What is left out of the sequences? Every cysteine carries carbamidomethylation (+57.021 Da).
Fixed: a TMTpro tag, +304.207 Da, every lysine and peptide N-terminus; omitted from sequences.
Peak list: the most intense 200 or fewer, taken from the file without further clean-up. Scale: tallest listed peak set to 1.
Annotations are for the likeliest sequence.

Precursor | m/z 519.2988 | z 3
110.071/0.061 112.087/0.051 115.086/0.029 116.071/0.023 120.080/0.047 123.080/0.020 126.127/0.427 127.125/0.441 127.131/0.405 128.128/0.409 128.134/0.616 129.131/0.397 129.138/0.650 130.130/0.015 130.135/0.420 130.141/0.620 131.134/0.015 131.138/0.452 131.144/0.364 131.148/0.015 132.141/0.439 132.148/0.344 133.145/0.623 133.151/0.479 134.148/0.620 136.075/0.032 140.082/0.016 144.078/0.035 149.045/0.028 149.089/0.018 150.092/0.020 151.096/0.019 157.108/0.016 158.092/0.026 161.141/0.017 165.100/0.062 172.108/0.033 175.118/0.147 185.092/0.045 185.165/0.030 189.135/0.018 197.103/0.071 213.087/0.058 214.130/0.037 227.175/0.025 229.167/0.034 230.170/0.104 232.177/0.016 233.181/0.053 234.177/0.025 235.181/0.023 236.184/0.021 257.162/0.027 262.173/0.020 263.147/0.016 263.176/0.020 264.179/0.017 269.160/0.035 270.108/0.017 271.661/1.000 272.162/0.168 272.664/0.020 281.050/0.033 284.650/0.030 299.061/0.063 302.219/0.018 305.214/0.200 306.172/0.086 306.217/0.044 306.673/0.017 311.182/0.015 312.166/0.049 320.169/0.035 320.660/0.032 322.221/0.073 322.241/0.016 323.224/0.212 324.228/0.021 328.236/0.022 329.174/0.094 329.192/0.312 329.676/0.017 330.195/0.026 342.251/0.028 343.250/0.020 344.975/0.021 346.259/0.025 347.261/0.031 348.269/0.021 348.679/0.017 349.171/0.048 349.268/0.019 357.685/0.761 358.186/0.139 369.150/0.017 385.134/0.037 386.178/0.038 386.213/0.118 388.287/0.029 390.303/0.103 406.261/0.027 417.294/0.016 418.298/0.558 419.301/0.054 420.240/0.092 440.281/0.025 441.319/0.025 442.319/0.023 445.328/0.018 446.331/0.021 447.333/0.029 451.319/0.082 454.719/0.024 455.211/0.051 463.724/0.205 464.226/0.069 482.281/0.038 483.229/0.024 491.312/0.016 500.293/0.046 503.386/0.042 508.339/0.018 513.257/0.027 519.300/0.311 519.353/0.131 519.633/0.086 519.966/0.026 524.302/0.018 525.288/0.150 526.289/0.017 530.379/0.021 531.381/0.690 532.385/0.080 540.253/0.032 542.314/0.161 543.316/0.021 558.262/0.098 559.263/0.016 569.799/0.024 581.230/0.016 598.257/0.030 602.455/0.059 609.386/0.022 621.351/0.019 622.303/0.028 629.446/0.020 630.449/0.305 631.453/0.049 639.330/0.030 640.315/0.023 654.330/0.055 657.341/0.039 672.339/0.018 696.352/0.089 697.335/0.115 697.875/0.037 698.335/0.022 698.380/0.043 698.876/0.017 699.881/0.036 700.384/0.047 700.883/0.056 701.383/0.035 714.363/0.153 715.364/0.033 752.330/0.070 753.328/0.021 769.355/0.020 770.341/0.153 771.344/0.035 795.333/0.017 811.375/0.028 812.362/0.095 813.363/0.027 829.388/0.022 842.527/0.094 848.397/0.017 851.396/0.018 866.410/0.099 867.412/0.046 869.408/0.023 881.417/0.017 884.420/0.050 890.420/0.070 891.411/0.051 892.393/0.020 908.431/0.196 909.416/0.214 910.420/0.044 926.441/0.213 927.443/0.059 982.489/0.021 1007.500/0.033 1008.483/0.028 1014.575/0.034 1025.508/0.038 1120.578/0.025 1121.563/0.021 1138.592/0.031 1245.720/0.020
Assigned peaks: y_1 +R at 175.12 | y_3 +PG at 329.19 | y_3^2 at 165.10 | y_5 +GR at 542.31 | y_5^2 at 271.66 | y_6 +D at 657.34 | y_6^2 at 329.17 | y_7 +G at 714.36 | y_7^2 at 357.69 | y_8 +D at 829.39 | y_9 +P at 926.44 | y_9^2 at 463.72 | y_10 +V at 1025.51 | y_10^2 at 513.26 | y_11 +L at 1138.59 | y_11^2 at 569.80 | b_1 +L at 418.30 | b_2 +L at 531.38 | b_3 +V at 630.45 | b_5 +PD at 842.53 | b_7 +GD at 1014.58 | y_1-18 at 157.11 | y_1-17 at 158.09 | y_2-18 at 214.13 | y_3-18 at 311.18 | y_3-17 at 312.17 | y_5-17 at 525.29 | y_5-17^2 at 263.15 | y_6-18 at 639.33 | y_6-17 at 640.32 | y_6-18^2 at 320.17 | y_6-17^2 at 320.66 | y_7-18 at 696.35 | y_7-17 at 697.34 | y_7-18^2 at 348.68 | y_7-17^2 at 349.17 | y_8-18 at 811.38 | y_8-17 at 812.36 | y_9-18 at 908.43 | y_9-17 at 909.42 | y_9-18^2 at 454.72 | y_9-17^2 at 455.21 | y_10-18 at 1007.50 | y_10-17 at 1008.48 | y_11-18 at 1120.58 | y_11-17 at 1121.56 | a_1 at 390.30 | a_2 at 503.39 | a_3 at 602.46 | precursor^3 at 519.30 | int PD-28 at 185.09 | int PD at 213.09 | int PDG at 270.11 | int PDGD at 385.13 | int GDGR at 386.18 | int PDGDGR at 598.26 | Imm-R-17 at 112.09 | whole tag at 305.21 | tag reporter at 126.13 | tag reporter at 127.13 | tag reporter at 127.13 | tag reporter at 128.13 | tag reporter at 128.13 | tag reporter at 129.13 | tag reporter at 129.14 | tag reporter at 130.13 | tag reporter at 130.14 | tag reporter at 130.14 | tag reporter at 131.13 | tag reporter at 131.14 | tag reporter at 131.14 | tag reporter at 131.15 | tag reporter at 132.14 | tag reporter at 132.15 | tag reporter at 133.15 | tag reporter at 133.15 | tag reporter at 134.15 | y_5^2 13C at 272.16 | y_5^2 13C2 at 272.66 | whole tag 13C at 306.22 | y_6^2 13C at 329.68 | y_3 13C at 330.20 | y_7^2 13C at 358.19 | b_1 13C at 419.30 | y_9^2 13C at 464.23 | precursor^3 13C at 519.63 | precursor^3 13C2 at 519.97 | y_5-17 13C at 526.29 | b_2 13C at 532.39 | y_5 13C at 543.32 | b_3 13C at 631.45 | y_7-17 13C at 698.34 | y_7 13C at 715.36 | y_8-17 13C at 813.36 | y_9-17 13C at 910.42 | y_9 13C at 927.44
Hits: {"LLVPDGDGRPGR": "very high, 99%"}
PTMs: only the fixed ones
Intensity explained: 81%
Backbone bonds with an ion: 9 of 11
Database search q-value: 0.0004
Protein: Meteorin-like protein (METRNL, Q641Q3)
Protein positions: 129-140
Organism: Homo sapiens
Stretches of unproven order: G8-R9, P10-G11

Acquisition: The biological source of the sample is Homo sapiens. The proteins were cleaved with trypsin. Run on Orbitrap Exploris 480, fragmented with HCD.